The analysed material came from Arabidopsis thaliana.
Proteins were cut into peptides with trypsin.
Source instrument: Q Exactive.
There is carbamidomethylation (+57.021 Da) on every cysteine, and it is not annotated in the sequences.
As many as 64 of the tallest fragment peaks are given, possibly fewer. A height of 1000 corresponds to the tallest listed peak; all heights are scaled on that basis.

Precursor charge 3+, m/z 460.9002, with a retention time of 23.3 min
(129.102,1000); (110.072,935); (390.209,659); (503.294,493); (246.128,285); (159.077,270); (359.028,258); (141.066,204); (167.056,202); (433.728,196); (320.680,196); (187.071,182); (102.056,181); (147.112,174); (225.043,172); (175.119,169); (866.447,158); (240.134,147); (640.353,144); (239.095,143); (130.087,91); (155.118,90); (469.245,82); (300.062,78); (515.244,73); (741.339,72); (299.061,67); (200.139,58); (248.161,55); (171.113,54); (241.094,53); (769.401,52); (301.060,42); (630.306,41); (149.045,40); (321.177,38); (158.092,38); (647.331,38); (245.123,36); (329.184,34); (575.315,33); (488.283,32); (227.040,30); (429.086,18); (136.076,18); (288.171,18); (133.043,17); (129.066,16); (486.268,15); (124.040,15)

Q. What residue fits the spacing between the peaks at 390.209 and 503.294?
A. The interval measures 113.085 and matches leucine or isoleucine (L/I), residue mass 113.084.

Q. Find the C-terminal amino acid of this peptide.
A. The residue is arginine (R).

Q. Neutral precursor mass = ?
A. 1379.679 Da. Working: subtract the proton mass 1.00728 from the m/z, then multiply by 3.

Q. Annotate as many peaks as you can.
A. 175.119 is y1 +R | 390.209 is y4 +GAS | 503.294 is y5 +L | 640.353 is y6 +H | 320.680 is y6++ | 769.401 is y7 +E | 866.447 is y8 +P | 433.728 is y8++ | 469.245 is y9++ +A | 187.071 is b2 +GE | 515.244 is b5 +EKA | 741.339 is b7 +PE | 158.092 is y1-NH3 | 245.123 is y2-NH3 | 486.268 is y5-NH3 | 159.077 is a2 | 129.066 is GA internal | 171.113 is LG internal | 200.139 is KA internal | 329.184 is EKA internal | 102.056 is Imm-E | 110.072 is Imm-H

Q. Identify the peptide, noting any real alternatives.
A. GEEKAPEHLGASR 0.99